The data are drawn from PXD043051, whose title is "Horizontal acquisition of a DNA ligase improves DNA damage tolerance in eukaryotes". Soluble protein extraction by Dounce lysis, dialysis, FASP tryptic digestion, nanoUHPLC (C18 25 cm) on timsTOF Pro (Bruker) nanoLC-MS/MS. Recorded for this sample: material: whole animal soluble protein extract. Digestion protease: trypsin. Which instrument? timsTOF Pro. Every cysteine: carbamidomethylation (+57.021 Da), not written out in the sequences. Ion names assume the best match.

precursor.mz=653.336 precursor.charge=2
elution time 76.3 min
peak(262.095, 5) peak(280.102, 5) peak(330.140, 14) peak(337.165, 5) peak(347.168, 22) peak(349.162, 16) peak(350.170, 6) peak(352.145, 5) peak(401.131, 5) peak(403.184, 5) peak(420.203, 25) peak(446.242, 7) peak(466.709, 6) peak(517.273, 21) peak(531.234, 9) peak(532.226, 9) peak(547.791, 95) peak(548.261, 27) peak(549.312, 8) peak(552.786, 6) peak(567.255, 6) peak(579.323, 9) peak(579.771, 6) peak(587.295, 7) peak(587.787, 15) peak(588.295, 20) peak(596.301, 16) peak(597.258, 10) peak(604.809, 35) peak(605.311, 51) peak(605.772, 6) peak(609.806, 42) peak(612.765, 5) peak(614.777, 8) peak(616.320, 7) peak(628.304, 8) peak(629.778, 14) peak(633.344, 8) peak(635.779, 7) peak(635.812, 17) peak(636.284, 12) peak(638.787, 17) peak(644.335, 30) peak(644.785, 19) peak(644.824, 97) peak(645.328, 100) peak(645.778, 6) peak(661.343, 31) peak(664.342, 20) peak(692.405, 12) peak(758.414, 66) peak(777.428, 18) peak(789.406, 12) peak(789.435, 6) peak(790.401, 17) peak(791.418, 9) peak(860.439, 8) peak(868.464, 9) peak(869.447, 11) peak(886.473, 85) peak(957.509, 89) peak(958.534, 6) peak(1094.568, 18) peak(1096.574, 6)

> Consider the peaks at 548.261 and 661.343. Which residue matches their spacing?
A difference of 113.082 is observed; it matches leucine or isoleucine (L/I), residue mass 113.084.

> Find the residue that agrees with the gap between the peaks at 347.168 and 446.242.
Subtraction gives 99.074, which matches the residue mass of valine (V) (99.068).

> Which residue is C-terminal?
Arginine (R)

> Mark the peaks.
y6 at 645.328 | precursor-NH3++ at 644.824 | y10++ at 547.791 | y9 at 957.509 | y8 at 886.473 | y7 at 758.414 | y11++ isotope at 605.311 | y11++ at 604.809 | b6 at 661.343 | precursor-H2O++ at 644.335 | b5 at 548.261 | b4 at 420.203 | y3 at 347.168 | y5 at 517.273 | y10 at 1094.568 | y11-NH3++ at 596.301 | b3 at 349.162 | y3-NH3 at 330.140 | b7 at 789.406 | y8-NH3 at 869.447 | y8-H2O at 868.464 | b5-NH3 at 531.234 | y6-NH3 at 628.304 | b8 at 860.439 | a6 at 633.344 | y4 at 446.242 | internal HAQ at 337.165

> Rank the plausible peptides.
1. PNHAQIQAVGDR | secure